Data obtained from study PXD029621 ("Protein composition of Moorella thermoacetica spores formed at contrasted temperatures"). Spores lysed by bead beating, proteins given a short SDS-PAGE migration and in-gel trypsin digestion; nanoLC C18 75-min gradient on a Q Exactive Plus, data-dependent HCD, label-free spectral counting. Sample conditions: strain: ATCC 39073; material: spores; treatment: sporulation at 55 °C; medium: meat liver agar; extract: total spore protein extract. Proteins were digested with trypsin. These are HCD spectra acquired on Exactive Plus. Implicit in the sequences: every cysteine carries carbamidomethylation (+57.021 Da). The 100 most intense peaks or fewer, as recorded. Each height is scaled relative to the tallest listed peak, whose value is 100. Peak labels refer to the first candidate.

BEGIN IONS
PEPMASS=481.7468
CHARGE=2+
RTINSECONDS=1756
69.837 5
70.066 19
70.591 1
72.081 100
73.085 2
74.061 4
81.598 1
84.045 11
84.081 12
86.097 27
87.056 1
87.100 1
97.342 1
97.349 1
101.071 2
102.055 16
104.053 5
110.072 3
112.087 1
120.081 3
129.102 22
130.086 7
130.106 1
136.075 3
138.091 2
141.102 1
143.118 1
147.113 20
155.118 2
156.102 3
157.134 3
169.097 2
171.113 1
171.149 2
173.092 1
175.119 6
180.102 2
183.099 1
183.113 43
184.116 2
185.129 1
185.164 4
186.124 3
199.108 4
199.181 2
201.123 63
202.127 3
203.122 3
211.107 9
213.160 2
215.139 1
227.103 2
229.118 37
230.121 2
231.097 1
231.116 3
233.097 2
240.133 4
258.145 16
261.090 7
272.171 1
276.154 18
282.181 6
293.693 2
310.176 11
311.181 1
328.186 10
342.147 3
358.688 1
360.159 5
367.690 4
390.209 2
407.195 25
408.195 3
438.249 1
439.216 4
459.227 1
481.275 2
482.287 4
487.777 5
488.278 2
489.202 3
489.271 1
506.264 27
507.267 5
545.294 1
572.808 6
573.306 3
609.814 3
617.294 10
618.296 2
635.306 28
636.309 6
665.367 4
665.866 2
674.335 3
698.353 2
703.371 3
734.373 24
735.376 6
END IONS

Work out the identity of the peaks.
72.08 imm(V), 201.12 a2, 229.12 b2, 635.31 y5, 506.26 y4, 407.20 y3, 734.37 y6, 129.10 y1-H2O, 147.11 y1, 276.15 y2, 102.06 a1, 258.15 y2-H2O, 84.08 imm(K-NH3), 84.05 imm(E-H2O), 310.18 b3-H2O, 328.19 b3, 617.29 y5-H2O, 211.11 b2-H2O, 130.09 y1-NH3, 261.09 ME internal, 735.38 y6 M+1, 636.31 y5 M+1, 104.05 imm(M), 360.16 EVM internal, 507.27 y4 M+1, 439.22 b4-H2O, 367.69 y6++, 203.12 VM-CO internal, 231.12 VM internal, 408.20 y3 M+1, 489.20 EVME internal, 202.13 a2 M+1, 342.15 EVM-H2O internal, 230.12 b2 M+1, 618.30 y5-H2O M+1, 73.09 imm(V) M+1, 233.10 ME-CO internal, 459.23 VEVM internal, 311.18 b3-H2O M+1, 358.69 y6-H2O++, 130.11 y1-H2O M+1

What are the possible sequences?
EVVEVMEK, 0.99

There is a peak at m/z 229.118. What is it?
At m/z 229.118 the ion is b2, which denotes the first 2 residues (EV), charge 1+.